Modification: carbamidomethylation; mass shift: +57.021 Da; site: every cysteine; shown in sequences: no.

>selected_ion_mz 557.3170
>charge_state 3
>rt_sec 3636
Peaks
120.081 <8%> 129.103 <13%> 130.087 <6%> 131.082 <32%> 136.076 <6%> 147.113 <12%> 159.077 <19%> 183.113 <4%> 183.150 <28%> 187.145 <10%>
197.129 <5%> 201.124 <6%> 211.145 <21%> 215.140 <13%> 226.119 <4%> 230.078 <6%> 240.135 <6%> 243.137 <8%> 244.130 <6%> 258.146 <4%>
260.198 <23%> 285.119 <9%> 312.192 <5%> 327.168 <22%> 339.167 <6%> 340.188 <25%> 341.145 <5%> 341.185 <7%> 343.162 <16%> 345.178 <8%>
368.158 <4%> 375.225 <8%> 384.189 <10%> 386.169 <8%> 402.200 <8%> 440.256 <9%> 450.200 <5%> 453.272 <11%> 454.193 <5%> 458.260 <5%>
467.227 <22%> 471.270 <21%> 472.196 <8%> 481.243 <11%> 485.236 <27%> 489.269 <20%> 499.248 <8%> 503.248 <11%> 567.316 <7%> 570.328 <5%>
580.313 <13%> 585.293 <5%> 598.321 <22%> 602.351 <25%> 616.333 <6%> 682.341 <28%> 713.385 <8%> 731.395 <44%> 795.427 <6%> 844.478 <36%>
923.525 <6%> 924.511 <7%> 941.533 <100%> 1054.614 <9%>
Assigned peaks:
147.113 y1
260.198 y2
375.225 y3
489.269 y4
602.351 y5
731.395 y6
844.478 y7
941.533 y8
471.270 y8++
1054.614 y9
159.077 b2
402.200 b5
503.248 b6
616.333 b7
129.103 y1-H2O
130.087 y1-NH3
713.385 y6-H2O
923.525 y8-H2O
924.511 y8-NH3
285.119 b4-H2O
384.189 b5-H2O
485.236 b6-H2O
598.321 b7-H2O
131.082 a2
183.113 int(VT-H2O)
183.150 int(LP-CO)
187.145 int(TI-CO)
197.129 int(TI-H2O)
201.124 int(VT)
211.145 int(LP)
215.140 int(TI)
226.119 int(SGV-H2O)
230.078 int(ND)
240.135 int(GVT-H2O)
243.137 int(LE)
244.130 int(SGV)
258.146 int(GVT)
340.188 int(PLE)
343.162 int(LND)
345.178 int(SGVT)
453.272 int(LPLE)
567.316 int(PLELN)
682.341 int(PLELND)
What it could be:
#1 SASGVTILPLELNDLK	99%
Formula: C74H128N18O25 | Mass error: -0.4 ppm | Share of listed intensity explained: 80% | Bonds covered: 12 of 15 | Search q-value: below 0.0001

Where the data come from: The sample originates from Fusarium graminearum. Sample conditions: extract: stress granule-enriched fraction. Cleavage enzyme: trypsin. Data were collected on Q Exactive.